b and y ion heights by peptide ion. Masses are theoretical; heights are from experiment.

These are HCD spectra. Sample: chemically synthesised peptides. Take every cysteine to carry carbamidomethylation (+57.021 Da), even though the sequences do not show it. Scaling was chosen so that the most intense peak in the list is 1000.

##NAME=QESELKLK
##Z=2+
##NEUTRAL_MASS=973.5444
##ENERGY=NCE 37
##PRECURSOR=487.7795
147.113=1000 <y1>
260.197=650 <y2>
501.376=420 <y4>
717.451=420 <y6>
388.292=340 <y3>
630.419=160 <y5>
359.229=130 <y6^2+>
846.493=90 <y7>
258.108=60 <b2>
828.446=60 <b7>
$$$$

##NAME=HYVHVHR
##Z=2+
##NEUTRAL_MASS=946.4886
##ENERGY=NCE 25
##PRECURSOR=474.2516
647.374=1000 <y5>
301.130=670 <b2>
810.437=510 <y6>
405.722=400 <y6^2+>
548.305=400 <y4>
175.119=240 <y1>
400.198=120 <b3>
773.384=110 <b6>
411.246=100 <y3>
312.178=90 <y2>
636.325=90 <b5>
274.656=70 <y4^2+>
537.257=60 <b4>
$$$$

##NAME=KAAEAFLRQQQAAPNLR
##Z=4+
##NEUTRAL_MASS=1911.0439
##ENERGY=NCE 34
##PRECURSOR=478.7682
499.299=1000 <y4>
572.317=300 <b10^2+>
636.346=220 <b11^2+>
570.336=190 <y5>
471.256=170 <b5>
250.153=160 <y4^2+>
641.373=120 <y6>
508.288=100 <b9^2+>
175.119=90 <y1>
618.325=90 <b6>
671.865=80 <b12^2+>
402.246=70 <y3>
271.176=40 <b3>
288.203=40 <y2>
385.219=40 <y7^2+>
400.219=40 <b4>
444.259=40 <b8^2+>
200.139=30 <b2>
381.880=30 <b10^3+>
591.329=30 <y10^2+>
647.871=30 <y11^2+>
448.246=20 <b12^3+>
1143.627=20 <b10>
285.672=10 <y5^2+>
424.567=10 <b11^3+>
721.405=10 <y12^2+>
731.409=10 <b7>
$$$$

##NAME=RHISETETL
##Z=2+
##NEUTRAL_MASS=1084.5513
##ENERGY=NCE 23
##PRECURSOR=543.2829
477.736=1000 <b8^2+>
853.416=680 <b7>
233.150=530 <y2>
427.212=460 <b7^2+>
407.251=180 <b3>
954.464=170 <b8>
623.326=160 <b5>
724.374=130 <b6>
132.102=120 <y1>
362.690=60 <b6^2+>
294.167=50 <b2>
494.283=50 <b4>
362.192=40 <y3>
463.240=40 <y4>
679.314=40 <y6>
592.282=10 <y5>
792.399=10 <y7>
$$$$

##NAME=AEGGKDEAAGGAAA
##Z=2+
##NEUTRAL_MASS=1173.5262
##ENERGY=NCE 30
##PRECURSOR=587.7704
472.209=1000 <b11^2+>
161.092=500 <y2>
943.412=480 <b11>
1014.449=460 <b12>
507.728=330 <b12^2+>
201.087=310 <b2>
829.369=170 <b9>
974.454=160 <y12>
443.699=140 <b10^2+>
758.332=130 <b8>
558.252=80 <b6>
886.390=80 <b10>
687.294=60 <b7>
415.188=50 <b9^2+>
543.247=50 <b13^2+>
346.172=40 <y5>
232.129=30 <y3>
289.151=20 <y4>
315.130=20 <b4>
417.209=20 <y6>
1085.486=20 <b13>
488.246=10 <y7>
$$$$

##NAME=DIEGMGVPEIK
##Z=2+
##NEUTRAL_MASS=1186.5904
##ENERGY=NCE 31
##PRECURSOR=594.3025
147.113=1000 <y1>
260.197=720 <y2>
480.247=610 <y9^2+>
486.292=470 <y4>
928.408=420 <b9>
959.487=370 <y9>
1041.492=220 <b10>
799.365=200 <b8>
830.444=190 <y8>
229.118=160 <b2>
536.789=160 <y10^2+>
642.382=160 <y6>
415.182=70 <b4>
773.423=60 <y7>
702.313=50 <b7>
358.161=30 <b3>
$$$$

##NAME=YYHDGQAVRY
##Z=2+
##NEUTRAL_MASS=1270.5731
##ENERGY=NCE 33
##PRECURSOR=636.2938
473.230=1000 <y8^2+>
808.395=800 <y7>
693.368=630 <y6>
945.454=370 <y8>
554.762=230 <y9^2+>
464.193=150 <b3>
508.288=80 <y4>
338.182=50 <y2>
579.220=50 <b4>
545.757=40 <b9^2+>
1108.517=40 <y9>
327.134=30 <b2>
437.251=30 <y3>
835.337=20 <b7>
182.081=10 <y1>
934.405=10 <b8>
$$$$

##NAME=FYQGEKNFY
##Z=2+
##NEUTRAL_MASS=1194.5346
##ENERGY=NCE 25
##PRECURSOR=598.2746
757.352=1000 <y6>
182.081=730 <y1>
885.410=690 <y7>
867.400=660 <b7>
311.139=510 <b2>
1014.468=510 <b8>
443.209=230 <y7^2+>
700.330=220 <y5>
434.203=210 <b7^2+>
571.287=180 <y4>
329.150=160 <y2>
507.738=140 <b8^2+>
439.198=130 <b3>
$$$$

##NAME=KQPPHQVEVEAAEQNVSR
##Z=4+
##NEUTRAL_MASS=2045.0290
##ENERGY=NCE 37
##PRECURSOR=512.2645
475.262=1000 <y4>
603.321=780 <y5>
262.151=660 <y2>
472.751=660 <b8^2+>
586.807=570 <b10^2+>
361.219=420 <y3>
522.285=420 <b9^2+>
622.325=420 <b11^2+>
732.363=330 <y6>
175.119=310 <y1>
257.161=190 <b2>
358.696=180 <b6^2+>
408.230=140 <b7^2+>
588.325=120 <b5>
657.844=120 <b12^2+>
944.495=110 <b8>
803.401=100 <y7>
815.452=80 <b7>
1043.563=50 <b9>
1172.606=50 <b10>
786.394=40 <b14^2+>
874.438=40 <y8>
354.214=30 <b3>
302.164=20 <y5^2+>
1243.643=20 <b11>
$$$$

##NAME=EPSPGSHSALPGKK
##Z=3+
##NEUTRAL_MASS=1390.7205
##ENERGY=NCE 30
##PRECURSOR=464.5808
539.804=1000 <y11^2+>
429.282=640 <y4>
583.320=570 <y12^2+>
491.277=330 <y10^2+>
215.145=150 <y4^2+>
700.435=130 <y7>
147.113=120 <y1>
419.251=110 <y8^2+>
462.767=80 <y9^2+>
542.366=70 <y5>
332.229=60 <y3>
613.403=60 <y6>
275.208=40 <y2>
837.494=40 <y8>
981.548=30 <y10>
271.687=20 <y5^2+>
924.526=20 <y9>
$$$$